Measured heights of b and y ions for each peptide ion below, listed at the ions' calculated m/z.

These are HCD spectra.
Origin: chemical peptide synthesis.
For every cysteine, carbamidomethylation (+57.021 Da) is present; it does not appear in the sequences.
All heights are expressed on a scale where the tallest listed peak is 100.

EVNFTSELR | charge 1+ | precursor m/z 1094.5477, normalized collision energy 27
175.119 78 y1
288.203 100 y2
343.161 14 b3
490.230 31 b4
504.278 15 y4
591.277 18 b5
807.352 16 b7
920.436 18 b8
965.505 67 y8

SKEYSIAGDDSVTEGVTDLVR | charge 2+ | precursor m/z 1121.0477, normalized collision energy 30
175.119 24 y1
216.134 28 b2
274.187 8 y2
345.177 23 b3
387.271 38 y3
502.298 6 y4
508.240 30 b4
577.254 5 b11^2
595.272 23 b5
603.346 26 y5
708.356 43 b6
759.436 43 y7
779.393 35 b7
836.415 7 b8
888.479 18 y8
948.963 4 y18^2
951.442 21 b9
989.526 59 y9
1066.469 18 b10
1077.532 3 y20^2
1088.595 15 y10
1153.501 5 b11
1175.627 44 y11
1252.569 15 b12
1290.654 34 y12
1353.617 3 b13
1405.681 19 y13
1462.702 86 y14
1482.659 5 b14
1533.739 100 y15
1638.749 3 b16
1646.823 18 y16
1733.855 16 y17
1896.919 8 y18

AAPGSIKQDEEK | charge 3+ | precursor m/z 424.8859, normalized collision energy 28
143.081 16 b2
147.113 6 y1
240.134 2 b3
276.155 8 y2
324.645 1 y5^2
388.693 1 y6^2
405.198 4 y3
445.235 1 y7^2
488.751 5 y8^2
499.251 5 b10^2
517.262 27 y9^2
520.225 5 y4
565.788 100 y10^2
601.307 5 y11^2
648.284 6 y5
776.378 6 y6
889.463 2 y7
976.495 2 y8
1033.516 4 y9

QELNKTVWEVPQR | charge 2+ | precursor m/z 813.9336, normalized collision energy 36
175.119 25 y1
258.108 30 b2
303.178 2 y2
371.193 16 b3
400.230 69 y3
485.235 2 b4
499.299 53 y4
571.819 2 y9^2
628.341 25 y5
814.421 100 y6
913.489 63 y7
1014.537 91 y8
1142.632 28 y9
1256.675 28 y10
1369.759 12 y11

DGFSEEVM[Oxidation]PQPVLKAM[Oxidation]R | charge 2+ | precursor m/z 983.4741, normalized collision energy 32
175.119 31 y1
320.124 10 b3
322.154 5 y2
393.191 19 y3
407.156 8 b4
521.286 18 y4
528.305 5 y9^2
536.199 12 b5
601.823 8 y10^2
634.370 16 y5
665.241 29 b6
733.439 5 y6
764.310 28 b7
822.901 4 b15^2
823.916 4 y14^2
830.492 39 y7
911.345 11 b8
925.961 23 y16^2
958.550 5 y8
1055.603 100 y9
1202.638 27 y10
1301.707 10 y11

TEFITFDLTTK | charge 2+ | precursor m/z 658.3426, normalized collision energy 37
147.113 6 y1
231.098 100 b2
248.160 12 y2
349.208 22 y3
378.166 20 b3
462.292 17 y4
491.250 1 b4
577.319 12 y5
592.298 1 b5
724.388 13 y6
825.435 37 y7
938.519 12 y8
1085.588 12 y9
1214.630 1 y10

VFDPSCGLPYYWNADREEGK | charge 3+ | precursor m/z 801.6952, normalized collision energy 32
204.134 21 y2
247.144 41 b2
333.177 3 y3
362.171 37 b3
552.757 6 y9^2
618.321 18 y5
634.289 12 y10^2
733.348 10 y6
764.347 100 y12^2
804.385 19 y7
820.889 10 y13^2
849.400 39 y14^2
918.428 33 y8
929.415 34 y15^2
972.931 33 y16^2
973.445 45 b9
1021.457 83 y17^2
1078.971 20 y18^2
1104.507 31 y9
1267.570 16 y10
1430.634 4 y11
1527.686 49 y12

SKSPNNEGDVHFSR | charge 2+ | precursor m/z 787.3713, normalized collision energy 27
216.134 21 b2
262.151 8 y2
303.166 17 b3
409.219 11 y3
546.278 12 y4
636.292 100 y11^2
645.347 18 y5
679.808 93 y12^2
817.395 21 y7
929.396 8 b9
946.438 7 y8
1060.481 7 y9
1165.523 6 b11
1174.524 9 y10
1271.576 46 y11
1358.608 12 y12

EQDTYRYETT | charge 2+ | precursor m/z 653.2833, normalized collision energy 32
120.066 35 y1
221.113 32 y2
258.108 9 b2
373.135 2 b3
669.320 25 y5
793.348 6 b6
832.384 39 y6
933.431 42 y7
956.411 7 b7
1048.458 100 y8
1085.453 22 b8
1186.501 6 b9